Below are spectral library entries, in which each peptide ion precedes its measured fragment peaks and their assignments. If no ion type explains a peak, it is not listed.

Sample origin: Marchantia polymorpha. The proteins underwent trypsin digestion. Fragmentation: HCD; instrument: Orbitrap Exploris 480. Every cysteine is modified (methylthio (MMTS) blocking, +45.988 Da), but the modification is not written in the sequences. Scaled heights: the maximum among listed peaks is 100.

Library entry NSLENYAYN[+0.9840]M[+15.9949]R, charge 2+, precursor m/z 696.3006
136.075	12	imm Y
173.128	21	int(SL-28)
174.087	47	a2
175.119	20	y1
184.071	22	b2-18
201.123	11	int(SL)
202.082	69	b2
243.134	16	int(LE)
258.156	89	y2-64
297.155	37	b3-18
298.139	15	b3-17
315.166	48	b3
322.154	100	y2
373.182	15	y3-64
437.180	21	y3
444.208	11	b4
536.244	20	y4-64
600.244	24	y4
607.282	32	y5-64
671.282	37	y5
770.347	23	y6-64
834.346	20	y6
884.392	49	y7-64
948.390	29	y7
1013.435	55	y8-64
1077.433	26	y8
1126.516	18	y9-64
Posterior probability: 90%

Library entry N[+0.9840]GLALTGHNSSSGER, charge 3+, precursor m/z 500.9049
143.118	7	int(GL-28)
145.061	11	a2
157.133	36	int(LA-28)
167.093	10	int(GH-28)
171.113	8	int(GL)
173.055	23	b2
175.119	22	y1
185.128	20	int(LA)
195.087	20	int(GH)
252.110	7	int(HN)
258.145	17	a3
286.139	38	b3
296.135	13	int(TGH)
357.178	9	b4
428.681	12	y8-17^2
437.193	49	y8^2
448.217	8	y4
465.704	29	y9^2
507.223	18	y10-18^2
507.716	12	y10-17^2
516.228	83	y10^2
535.246	16	y5
563.768	9	y11-18^2
572.770	31	y11^2
599.283	15	b13^2
608.289	56	y12^2
622.277	46	y6
719.293	13	y7-17
736.321	100	y7
873.382	14	y8
930.401	34	y9
1031.450	34	y10
Posterior probability: 95%

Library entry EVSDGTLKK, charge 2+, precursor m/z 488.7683
129.102	45	y1-18
130.086	15	y1-17
147.112	22	y1
175.071	7	int(SD-28)
201.123	100	a2
203.066	6	int(SD)
211.107	11	b2-18
229.118	13	b2
242.185	12	int(LK)
257.197	5	y2-18
260.087	3	int(SDG)
275.207	28	y2
298.140	10	b3-18
331.196	4	y6^2
361.135	8	int(SDGT)
374.713	18	y7^2
388.292	7	y3
479.762	21	precursor-18^2
546.360	34	y5
661.387	18	y6
730.410	9	y7-18
748.418	81	y7
Posterior probability: 99%

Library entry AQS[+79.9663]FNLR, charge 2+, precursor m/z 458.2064
120.081	9	imm F
175.119	31	y1
183.076	32	b2-17
200.103	19	b2
269.124	7	b3-98
271.176	5	y2-17
288.202	20	y2
373.700	6	y6-98^2
385.218	9	y3-17
402.245	26	y3
413.682	8	y6-18^2
549.313	34	y4
618.334	100	y5-98
716.312	10	y5
746.392	8	y6-98
827.341	4	y6-17
Posterior probability: 99%